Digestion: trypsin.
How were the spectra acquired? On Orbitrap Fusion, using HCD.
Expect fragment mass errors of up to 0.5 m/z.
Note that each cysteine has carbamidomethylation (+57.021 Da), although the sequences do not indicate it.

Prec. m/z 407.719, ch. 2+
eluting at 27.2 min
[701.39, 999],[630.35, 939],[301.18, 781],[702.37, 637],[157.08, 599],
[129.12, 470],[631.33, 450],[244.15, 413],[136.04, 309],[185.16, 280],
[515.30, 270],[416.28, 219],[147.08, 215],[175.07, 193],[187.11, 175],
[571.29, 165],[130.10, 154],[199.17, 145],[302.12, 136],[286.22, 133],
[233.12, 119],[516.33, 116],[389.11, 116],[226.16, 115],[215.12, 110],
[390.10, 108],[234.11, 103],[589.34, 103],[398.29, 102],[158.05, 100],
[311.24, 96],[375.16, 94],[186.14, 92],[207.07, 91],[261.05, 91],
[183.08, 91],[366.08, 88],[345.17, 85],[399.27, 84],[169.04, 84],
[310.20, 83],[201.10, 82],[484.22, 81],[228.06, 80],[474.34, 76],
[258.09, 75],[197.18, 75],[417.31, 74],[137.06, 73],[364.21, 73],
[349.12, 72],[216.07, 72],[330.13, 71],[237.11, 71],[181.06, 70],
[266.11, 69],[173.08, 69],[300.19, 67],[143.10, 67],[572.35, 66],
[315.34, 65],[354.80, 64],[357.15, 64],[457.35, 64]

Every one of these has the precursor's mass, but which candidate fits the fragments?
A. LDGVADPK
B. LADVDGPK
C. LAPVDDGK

Best fit: B

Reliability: near certain
Explained peaks: y1 147.08 | y2 244.15 | y3 301.18 | y4 416.28 | y5 515.30 | y6 630.35 | y7 701.39 | b2 185.16 | b3 300.19 | b6 571.29 | y1-H2O 129.12 | y2-H2O 226.16 | a2 157.08 | y4 isotope 417.31 | y5 isotope 516.33 | b6 isotope 572.35 | y6 isotope 631.33